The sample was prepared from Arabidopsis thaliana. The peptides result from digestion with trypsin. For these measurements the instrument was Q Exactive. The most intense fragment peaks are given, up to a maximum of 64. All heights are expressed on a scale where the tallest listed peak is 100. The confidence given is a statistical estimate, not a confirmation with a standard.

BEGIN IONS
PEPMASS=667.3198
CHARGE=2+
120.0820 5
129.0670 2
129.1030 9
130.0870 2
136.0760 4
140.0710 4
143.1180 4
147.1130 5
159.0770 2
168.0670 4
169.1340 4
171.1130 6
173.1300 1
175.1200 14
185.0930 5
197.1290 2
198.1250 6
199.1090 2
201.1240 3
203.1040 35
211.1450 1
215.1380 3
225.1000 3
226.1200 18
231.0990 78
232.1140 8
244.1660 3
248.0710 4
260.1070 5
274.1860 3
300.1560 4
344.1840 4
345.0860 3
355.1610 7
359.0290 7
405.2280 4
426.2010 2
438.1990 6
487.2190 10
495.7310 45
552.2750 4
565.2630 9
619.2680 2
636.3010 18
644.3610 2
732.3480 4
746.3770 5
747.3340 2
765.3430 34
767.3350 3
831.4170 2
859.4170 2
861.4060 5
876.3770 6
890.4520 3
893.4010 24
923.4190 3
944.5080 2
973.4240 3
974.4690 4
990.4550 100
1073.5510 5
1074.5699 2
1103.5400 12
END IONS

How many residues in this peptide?
It contains 11 residues.

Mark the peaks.
175.1200 y1 +R
274.1860 y2 +V
405.2280 y3 +M
565.2630 y4 +C(+57.02)
636.3010 y5 +A
765.3430 y6 +E
893.4010 y7 +Q
990.4550 y8 +P
495.7310 y8++
1103.5400 y9 +L
552.2750 y9++
231.0990 b2 +TE
344.1840 b3 +L
619.2680 y5-NH3
747.3340 y6-H2O
876.3770 y7-NH3
438.1990 y7-H2O++
973.4240 y8-NH3
487.2190 y8-NH3++
203.1040 a2
198.1250 int(PQ-CO)
211.1450 int(LP)
226.1200 int(PQ)
355.1610 int(PQE)
426.2010 int(PQEA)

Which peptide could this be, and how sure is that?
TELPQEAC(+57.02)MVR (almost certain)

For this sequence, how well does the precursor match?
Error in ppm: +6.3 (calculated m/z 667.3156).

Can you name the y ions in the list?
y1, y2, y3, y4, y5, y6, y7, y8 and y9.

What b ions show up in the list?
b2 and b3.